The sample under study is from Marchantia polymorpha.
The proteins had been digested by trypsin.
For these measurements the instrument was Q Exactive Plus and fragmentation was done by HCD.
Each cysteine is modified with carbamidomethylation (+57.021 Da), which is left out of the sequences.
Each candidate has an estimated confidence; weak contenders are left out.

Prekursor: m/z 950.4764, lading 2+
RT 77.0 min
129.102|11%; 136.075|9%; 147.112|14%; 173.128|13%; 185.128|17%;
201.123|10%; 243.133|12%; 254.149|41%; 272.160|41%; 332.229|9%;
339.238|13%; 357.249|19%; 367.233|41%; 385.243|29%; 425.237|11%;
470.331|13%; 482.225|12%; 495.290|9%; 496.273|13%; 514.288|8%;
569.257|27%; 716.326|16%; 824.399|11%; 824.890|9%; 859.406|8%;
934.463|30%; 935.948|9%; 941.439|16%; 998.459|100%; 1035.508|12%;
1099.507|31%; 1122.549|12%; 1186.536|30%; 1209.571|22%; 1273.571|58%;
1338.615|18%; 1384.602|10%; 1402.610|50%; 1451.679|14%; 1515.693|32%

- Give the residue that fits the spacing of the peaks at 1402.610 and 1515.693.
  It works out to 113.083, which fits leucine or isoleucine (L/I) (residue mass 113.084).

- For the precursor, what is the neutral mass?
  1898.938 Da, the result of (m/z minus 1.00728) times 2.

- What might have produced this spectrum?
  LASILESSTPNAFSSM(+15.99)TK
Certainty: 0.99

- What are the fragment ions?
  147.112: y1, 482.225: y4, 569.257: y5, 716.326: y6, 998.459: y9, 1099.507: y10, 1186.536: y11, 1273.571: y12, 1402.610: y13, 1515.693: y14, 185.128: b2, 272.160: b3, 385.243: b4, 129.102: y1-H2O, 934.463: y9-CH4SO, 1035.508: y10-CH4SO, 1209.571: y12-CH4SO, 1338.615: y13-CH4SO, 1384.602: y13-H2O, 254.149: b3-H2O, 367.233: b4-H2O, 357.249: a4, 173.128: int SI-CO, 201.123: int SI, 243.133: int LE

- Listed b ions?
  b2, b3 and b4.

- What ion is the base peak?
  It is y9 at m/z 998.459: the last 9 residues (PNAFSSMTK), charge 1+.

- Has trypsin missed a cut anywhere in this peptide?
  No site was missed.